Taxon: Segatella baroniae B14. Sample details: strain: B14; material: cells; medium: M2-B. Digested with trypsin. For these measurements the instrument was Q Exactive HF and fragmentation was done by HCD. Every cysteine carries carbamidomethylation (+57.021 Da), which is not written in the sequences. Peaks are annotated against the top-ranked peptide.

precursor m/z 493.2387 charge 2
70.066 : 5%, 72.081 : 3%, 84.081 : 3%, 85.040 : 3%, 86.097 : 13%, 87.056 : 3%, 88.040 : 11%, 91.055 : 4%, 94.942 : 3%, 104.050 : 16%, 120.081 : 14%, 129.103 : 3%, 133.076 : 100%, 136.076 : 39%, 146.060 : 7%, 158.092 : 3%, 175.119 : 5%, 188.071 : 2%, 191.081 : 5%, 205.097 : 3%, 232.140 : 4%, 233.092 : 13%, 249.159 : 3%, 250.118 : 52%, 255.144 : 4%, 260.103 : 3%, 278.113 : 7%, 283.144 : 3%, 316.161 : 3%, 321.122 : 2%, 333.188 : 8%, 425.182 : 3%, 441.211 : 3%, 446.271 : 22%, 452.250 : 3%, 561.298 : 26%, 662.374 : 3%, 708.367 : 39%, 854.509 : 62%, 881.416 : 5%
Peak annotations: 175.119 y1, 232.140 y2, 333.188 y3, 446.271 y4, 561.298 y5, 708.367 y6, 278.113 b2, 425.182 b3, 158.092 y1-NH3, 316.161 y3-NH3, 260.103 b2-H2O, 87.056 a1, 250.118 a2, 86.097 imm L/I, 88.040 imm D, 120.081 imm F, 136.076 imm Y
ID: NYFDLTGR (prob. 99%)
PTMs: none; Chemical formula: C44H64N12O14; Calculated monoisotopic mass: 984.4665 Da; Intensity explained: 50%; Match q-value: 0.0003; Species: Segatella baroniae; Precursor neutral mass: 984.463 Da